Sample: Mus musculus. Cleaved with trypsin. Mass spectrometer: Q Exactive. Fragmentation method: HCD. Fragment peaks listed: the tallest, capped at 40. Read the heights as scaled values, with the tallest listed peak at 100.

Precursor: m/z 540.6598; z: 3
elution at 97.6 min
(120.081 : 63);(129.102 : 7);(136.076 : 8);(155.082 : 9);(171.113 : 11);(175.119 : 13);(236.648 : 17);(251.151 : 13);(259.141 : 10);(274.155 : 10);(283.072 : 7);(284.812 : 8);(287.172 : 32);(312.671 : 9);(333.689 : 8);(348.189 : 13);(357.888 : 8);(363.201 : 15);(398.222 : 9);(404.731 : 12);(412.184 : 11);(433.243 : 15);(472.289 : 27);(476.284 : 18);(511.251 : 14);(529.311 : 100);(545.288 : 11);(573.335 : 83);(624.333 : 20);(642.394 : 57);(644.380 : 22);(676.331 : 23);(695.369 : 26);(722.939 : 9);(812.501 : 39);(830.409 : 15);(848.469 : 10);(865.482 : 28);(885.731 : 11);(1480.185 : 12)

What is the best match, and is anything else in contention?
1) PEGGAVLALGLLGPVTR: 0.99

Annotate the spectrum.
155.082 = int GP | 171.113 = int AV | 175.119 = y1 | 236.648 = y4^2 | 259.141 = y2-17 | 412.184 = b5 | 472.289 = y4 | 511.251 = b6 | 529.311 = y5 | 624.333 = b7 | 642.394 = y6 | 695.369 = b8 | 812.501 = y8 | 865.482 = b10

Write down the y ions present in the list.
y1, y4, y5, y6 and y8.